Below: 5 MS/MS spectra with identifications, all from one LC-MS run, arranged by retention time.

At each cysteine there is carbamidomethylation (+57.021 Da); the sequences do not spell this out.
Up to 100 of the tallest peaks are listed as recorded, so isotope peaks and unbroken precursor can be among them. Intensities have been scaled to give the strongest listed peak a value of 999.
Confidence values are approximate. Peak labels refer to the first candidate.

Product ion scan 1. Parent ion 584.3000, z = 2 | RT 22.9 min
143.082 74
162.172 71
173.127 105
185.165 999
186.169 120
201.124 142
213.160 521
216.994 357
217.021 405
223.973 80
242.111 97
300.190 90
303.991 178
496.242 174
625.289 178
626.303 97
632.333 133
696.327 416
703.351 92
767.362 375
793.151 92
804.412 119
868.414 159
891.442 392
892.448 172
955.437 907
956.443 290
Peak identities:
143.08: AA internal
173.13: LS-CO internal
185.17: a2
186.17: a2 isotope
201.12: LS internal
213.16: b2
300.19: b3
496.24: y4
625.29: y5
696.33: y6
767.36: y7
804.41: y8-CH4SO
868.41: y8
891.44: y9-CH4SO
892.45: y9-CH4SO isotope
955.44: y9
956.44: y9 isotope
Interpretation: VLSTAAETM(+15.99)TK (0.99)
Modified residues: oxidation on M9
Calculated mass: 1166.5853 Da
From protein: Enoyl-CoA delta isomerase 1, mitochondrial (eci1, A0A8M1P1C1)
Organism: Danio rerio

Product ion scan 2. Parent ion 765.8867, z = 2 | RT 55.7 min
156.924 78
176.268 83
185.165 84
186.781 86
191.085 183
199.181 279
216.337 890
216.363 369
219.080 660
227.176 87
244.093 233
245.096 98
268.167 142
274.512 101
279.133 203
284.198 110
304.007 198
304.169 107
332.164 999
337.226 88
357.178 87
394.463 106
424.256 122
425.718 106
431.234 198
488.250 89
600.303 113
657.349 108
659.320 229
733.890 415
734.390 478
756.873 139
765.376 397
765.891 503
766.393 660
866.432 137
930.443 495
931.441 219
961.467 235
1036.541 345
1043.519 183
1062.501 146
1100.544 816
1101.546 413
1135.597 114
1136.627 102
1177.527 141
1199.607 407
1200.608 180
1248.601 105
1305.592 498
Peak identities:
191.09: a2
219.08: b2
268.17: b3-CH4SO
284.20: ALV internal
304.17: a3
332.16: b3
424.26: b5-CH4SO
431.23: b4
488.25: b5
600.30: y11^2
659.32: y5
733.89: parent-CH4SO^2
734.39: parent-CH4SO^2 isotope
756.87: parent-H2O^2
765.89: parent^2
766.39: parent^2 isotope
866.43: y8-CH4SO
930.44: y8
931.44: y8 isotope
1036.54: y10-CH4SO
1043.52: y9
1100.54: y10
1101.55: y10 isotope
1199.61: y11
1200.61: y11 isotope
Interpretation: M(+15.99)ALVGLGVDHDM(+15.99)LK (0.90)
Modified residues: oxidation on M1 and oxidation on M12
Calculated mass: 1529.7582 Da
From protein: Cytochrome b-c1 complex subunit 2, mitochondrial (uqcrc2b, Q6IQ59)
Organism: Danio rerio

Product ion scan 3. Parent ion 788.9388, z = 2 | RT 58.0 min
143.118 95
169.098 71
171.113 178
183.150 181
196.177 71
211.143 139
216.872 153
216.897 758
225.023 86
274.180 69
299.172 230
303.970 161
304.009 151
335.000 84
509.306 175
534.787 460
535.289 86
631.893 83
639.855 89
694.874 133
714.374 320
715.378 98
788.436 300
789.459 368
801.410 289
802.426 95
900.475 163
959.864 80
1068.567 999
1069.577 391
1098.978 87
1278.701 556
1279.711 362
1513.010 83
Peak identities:
143.12: a2
169.10: PA internal
171.11: b2
183.15: PL-CO internal
211.14: PL internal
299.17: b3
509.31: b5
534.79: y11^2
535.29: y11^2 isotope
639.86: y13^2
694.87: y14-H2O^2
714.37: y7
715.38: y7 isotope
801.41: y8
900.48: y9
1068.57: y11
1069.58: y11 isotope
1278.70: y13
1279.71: y13 isotope
Interpretation: VAQPLPAVSPGGLQDK (0.90)
Modified residues: none
Calculated mass: 1575.8621 Da

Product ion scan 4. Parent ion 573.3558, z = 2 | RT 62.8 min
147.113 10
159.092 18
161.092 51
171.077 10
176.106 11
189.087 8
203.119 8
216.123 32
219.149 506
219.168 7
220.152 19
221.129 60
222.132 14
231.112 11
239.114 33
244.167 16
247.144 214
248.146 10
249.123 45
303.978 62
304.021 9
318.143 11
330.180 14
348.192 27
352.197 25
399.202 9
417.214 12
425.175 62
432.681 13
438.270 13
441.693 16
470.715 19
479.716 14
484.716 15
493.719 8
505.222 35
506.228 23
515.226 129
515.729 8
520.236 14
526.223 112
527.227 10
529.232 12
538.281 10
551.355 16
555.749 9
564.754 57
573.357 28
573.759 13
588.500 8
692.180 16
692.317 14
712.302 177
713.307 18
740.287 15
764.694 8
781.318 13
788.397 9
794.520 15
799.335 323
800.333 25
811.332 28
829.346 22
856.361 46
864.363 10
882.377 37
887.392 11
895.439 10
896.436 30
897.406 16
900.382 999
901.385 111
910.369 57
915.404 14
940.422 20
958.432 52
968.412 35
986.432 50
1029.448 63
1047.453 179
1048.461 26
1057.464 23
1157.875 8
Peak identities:
147.11: y1
239.11: b2
244.17: y2
330.18: b6-NH3^2
352.20: b3
573.36: parent^2
794.52: y7
Interpretation: THLPVQLIPK (0.90)
Modified residues: none
Calculated mass: 1144.6968 Da
From protein: Cytosolic sulfotransferase 1 (sult1st1, Q6PH37)
Organism: Danio rerio

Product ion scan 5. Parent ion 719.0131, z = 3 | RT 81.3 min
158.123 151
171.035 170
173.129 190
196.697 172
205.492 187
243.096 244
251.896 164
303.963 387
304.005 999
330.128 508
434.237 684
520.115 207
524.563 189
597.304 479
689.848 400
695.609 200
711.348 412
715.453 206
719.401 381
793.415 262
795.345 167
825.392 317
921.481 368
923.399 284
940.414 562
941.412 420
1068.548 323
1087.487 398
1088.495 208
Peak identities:
173.13: a2
434.24: y4
597.30: y5
711.35: y6
793.42: b7
825.39: y7
921.48: b8
923.40: y8-NH3
940.41: y8
941.41: y8 isotope
1068.55: b9
1087.49: y9
1088.50: y9 isotope
Interpretation: ISVDHLQQFFDNNYTSAR (0.90)
Modified residues: none
Calculated mass: 2154.0130 Da
From protein: Ubiquinol-cytochrome c reductase core protein 2a (uqcrc2a, F1QJE0)
Organism: Danio rerio

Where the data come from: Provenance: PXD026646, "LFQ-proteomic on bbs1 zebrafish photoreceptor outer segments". Taxon: Danio rerio. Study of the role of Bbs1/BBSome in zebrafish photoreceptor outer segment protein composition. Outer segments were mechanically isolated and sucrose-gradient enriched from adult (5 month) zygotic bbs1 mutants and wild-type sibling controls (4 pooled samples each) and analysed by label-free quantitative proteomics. Conditions of this sample: material: photoreceptor outer segments (retina); genotype: wild type sibling; time: adult, 5 months; extract: sucrose gradient enriched outer segments. Proteolysis was carried out with trypsin. The measurements used Q Exactive HF as the mass spectrometer and HCD for fragmentation.